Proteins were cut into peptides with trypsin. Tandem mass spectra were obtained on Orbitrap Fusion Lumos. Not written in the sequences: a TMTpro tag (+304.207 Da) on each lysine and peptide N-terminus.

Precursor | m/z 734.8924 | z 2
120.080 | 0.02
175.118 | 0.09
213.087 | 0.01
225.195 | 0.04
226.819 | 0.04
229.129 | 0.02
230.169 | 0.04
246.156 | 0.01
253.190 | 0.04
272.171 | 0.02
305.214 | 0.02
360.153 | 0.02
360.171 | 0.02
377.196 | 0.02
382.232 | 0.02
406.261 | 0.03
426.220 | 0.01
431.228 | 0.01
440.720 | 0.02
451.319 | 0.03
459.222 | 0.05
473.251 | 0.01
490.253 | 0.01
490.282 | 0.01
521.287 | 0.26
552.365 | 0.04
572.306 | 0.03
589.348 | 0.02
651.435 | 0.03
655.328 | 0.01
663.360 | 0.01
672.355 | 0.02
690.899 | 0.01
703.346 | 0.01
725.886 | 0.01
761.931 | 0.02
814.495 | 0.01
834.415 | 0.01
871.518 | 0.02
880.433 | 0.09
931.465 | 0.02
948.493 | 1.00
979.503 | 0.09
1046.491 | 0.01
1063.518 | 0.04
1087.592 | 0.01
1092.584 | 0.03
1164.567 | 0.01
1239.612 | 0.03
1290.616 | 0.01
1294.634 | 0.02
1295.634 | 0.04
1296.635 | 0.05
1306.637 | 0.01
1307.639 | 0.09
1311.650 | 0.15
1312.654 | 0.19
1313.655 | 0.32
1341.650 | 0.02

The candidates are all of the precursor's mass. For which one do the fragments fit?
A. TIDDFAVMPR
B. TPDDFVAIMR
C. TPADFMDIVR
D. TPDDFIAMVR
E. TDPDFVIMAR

E, peptide TDPDFVIMAR.

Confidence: secure
Labelled peaks: imm(F) at 120.08 | y1 at 175.12 | int DP at 213.09 | y2-NH3 at 229.13 | y2 at 246.16 | cleaved tag at 305.21 | int PDF at 360.15 | y3-NH3 at 360.17 | y3 at 377.20 | b1 at 406.26 | y7^2+ at 426.22 | int PDFV at 459.22 | y4-NH3 at 473.25 | y4 at 490.28 | b2 at 521.29 | int PDFVI at 572.31 | y5 at 589.35 | int PDFVIM at 703.35 | p-H2O^2+ at 725.89 | y7-NH3 at 834.42 | b5 at 880.43 | y8-NH3 at 931.47 | y8 at 948.49 | b6 at 979.50 | y9-NH3 at 1046.49 | y9 at 1063.52 | b7 at 1092.58